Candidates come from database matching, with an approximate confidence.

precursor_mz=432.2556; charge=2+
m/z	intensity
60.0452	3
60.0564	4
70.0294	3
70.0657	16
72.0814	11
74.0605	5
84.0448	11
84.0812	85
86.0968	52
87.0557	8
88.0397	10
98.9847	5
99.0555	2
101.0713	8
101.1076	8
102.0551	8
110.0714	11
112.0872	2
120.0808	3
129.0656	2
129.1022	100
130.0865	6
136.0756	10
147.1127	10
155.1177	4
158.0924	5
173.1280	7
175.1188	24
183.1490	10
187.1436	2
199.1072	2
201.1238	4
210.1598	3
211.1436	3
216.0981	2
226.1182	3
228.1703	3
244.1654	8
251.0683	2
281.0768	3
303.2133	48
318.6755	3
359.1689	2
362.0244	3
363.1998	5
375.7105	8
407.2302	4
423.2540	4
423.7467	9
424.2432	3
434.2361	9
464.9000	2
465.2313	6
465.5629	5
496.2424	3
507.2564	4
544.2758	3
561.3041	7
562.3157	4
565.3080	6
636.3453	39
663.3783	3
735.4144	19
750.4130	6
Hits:
1. KVAFDKR (99%)
Modified residues: none
Molecular formula: C39H66N12O10
Mass error: -6.8 ppm
Matched intensity: 44%
Bond coverage: 5 of 6
From protein: Structural maintenance of chromosomes protein 2 (SMC2, O95347)
Position in protein: 638-644
Interpreted peaks:
72.08: imm. V
84.08: imm. K-NH3
88.04: imm. D
101.11: a_1+
112.09: imm. R-NH3
120.08: imm. F
158.09: y_1-NH3+
175.12: y_1+
210.16: b_2-H2O+
211.14: b_2-NH3+
228.17: b_2+
303.21: y_2+
318.68: y_5++
423.25: parent-H2O++
423.75: parent-NH3++
544.28: b_5-NH3+
561.30: b_5+
565.31: y_4+
636.35: y_5+
735.41: y_6+

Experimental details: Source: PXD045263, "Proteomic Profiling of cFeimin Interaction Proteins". Material from Homo sapiens was analysed. Sample conditions: strain: HSkMC; material: skeletal muscle cells; genotype: overexpression of Flag-tagged cFeimin; treatment: adenoviral infection; bait Flag-cFeimin; time: 48 h differentiation; extract: anti-Flag (DYKDDDK) agarose pull-down; fraction: gel region 75-150 kDa. Enzyme used for proteolysis: trypsin. The spectra come from Orbitrap Fusion, and fragmentation was by HCD.